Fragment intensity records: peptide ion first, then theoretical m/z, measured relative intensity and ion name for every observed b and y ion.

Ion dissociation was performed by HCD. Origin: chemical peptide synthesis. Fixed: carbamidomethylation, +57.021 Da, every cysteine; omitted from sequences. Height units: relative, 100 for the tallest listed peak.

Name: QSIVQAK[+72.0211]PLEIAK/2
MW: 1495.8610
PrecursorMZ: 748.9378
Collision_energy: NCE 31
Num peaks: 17
147.113 100 y1
216.098 39 b2
218.150 28 y2
329.182 41 b3
331.234 24 y3
460.277 18 y4
556.309 8 b5
584.850 2 y10++
627.346 11 b6
670.413 99 y6
870.529 21 y7
941.567 48 y8
1037.599 2 b9
1069.625 23 y9
1166.642 4 b10
1168.694 21 y10
1281.778 10 y11

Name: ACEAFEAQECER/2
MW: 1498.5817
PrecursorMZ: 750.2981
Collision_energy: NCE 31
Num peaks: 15
175.119 100 y1
232.075 14 b2
304.162 5 y2
361.118 14 b3
432.155 7 b4
464.192 5 y3
534.724 1 y8++
593.235 4 y4
721.293 11 y5
779.303 1 b7
792.331 23 y6
921.373 20 y7
1068.442 15 y8
1139.479 9 y9
1268.521 4 y10

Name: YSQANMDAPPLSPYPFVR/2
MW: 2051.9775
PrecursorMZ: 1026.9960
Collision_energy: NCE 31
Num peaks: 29
175.119 69 y1
251.103 2 b2
274.187 4 y2
379.161 10 b3
450.198 6 b4
518.309 29 y4
538.300 5 y9++
564.241 6 b5
586.827 13 y10++
622.345 4 y11++
681.372 2 y5
695.282 4 b6
745.379 8 y13++
778.425 25 y6
810.309 2 b7
865.457 18 y7
881.346 10 b8
901.948 7 y16++
978.541 3 y8
1075.594 16 y9
1172.646 100 y10
1188.535 1 b11
1243.683 18 y11
1275.567 2 b12
1358.710 16 y12
1372.620 1 b13
1489.751 12 y13
1603.794 8 y14
1674.831 6 y15